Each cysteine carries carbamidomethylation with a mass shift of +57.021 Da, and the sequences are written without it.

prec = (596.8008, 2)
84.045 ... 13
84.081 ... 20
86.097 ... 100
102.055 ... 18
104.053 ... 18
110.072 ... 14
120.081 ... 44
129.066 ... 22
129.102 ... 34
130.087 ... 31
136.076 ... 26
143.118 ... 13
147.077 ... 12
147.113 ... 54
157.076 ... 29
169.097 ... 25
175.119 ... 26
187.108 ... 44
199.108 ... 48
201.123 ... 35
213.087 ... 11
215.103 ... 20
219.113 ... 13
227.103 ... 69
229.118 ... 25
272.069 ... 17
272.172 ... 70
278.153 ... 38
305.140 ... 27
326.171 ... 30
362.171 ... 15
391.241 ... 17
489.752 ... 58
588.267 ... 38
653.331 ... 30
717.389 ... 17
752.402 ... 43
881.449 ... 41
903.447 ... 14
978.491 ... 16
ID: VDPEVFDIMK (prob. 99%)
Chemical formula: C54H85N11O17S
Error: +2.1 ppm
Bonds covered: 7 of 9
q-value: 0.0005
Taxon: Caenorhabditis elegans
Precursor neutral mass: 1191.587 Da
Order not fixed by the main ion series: V1-D2, F6-D7
Fragment assignments: 86.097 is Imm-L/I, 227.103 is internal-PE, 489.752 is y8++, 147.113 is y1+, 199.108 is internal-PE-CO, 187.108 is a2+, 120.081 is Imm-F, 752.402 is y6+, 881.449 is y7+, 278.153 is y2+, 588.267 is internal-PEVFD, 201.123 is internal-EV-CO, 129.102 is y1-H2O+, 130.087 is y1-NH3+, 326.171 is internal-PEV, 653.331 is y5+, 229.118 is internal-EV, 215.103 is b2+, 84.081 is Imm-K-NH3, 102.055 is Imm-E, 104.053 is Imm-M, 391.241 is y3+, 978.491 is y8+, 362.171 is internal-VFD, 84.045 is Imm-E-H2O, 213.087 is internal-DP

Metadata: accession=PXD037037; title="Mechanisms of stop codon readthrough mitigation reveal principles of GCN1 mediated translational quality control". The study covers Caenorhabditis elegans and Homo sapiens. The digesting enzyme was trypsin. Instrument = Q Exactive HF; fragmentation = HCD.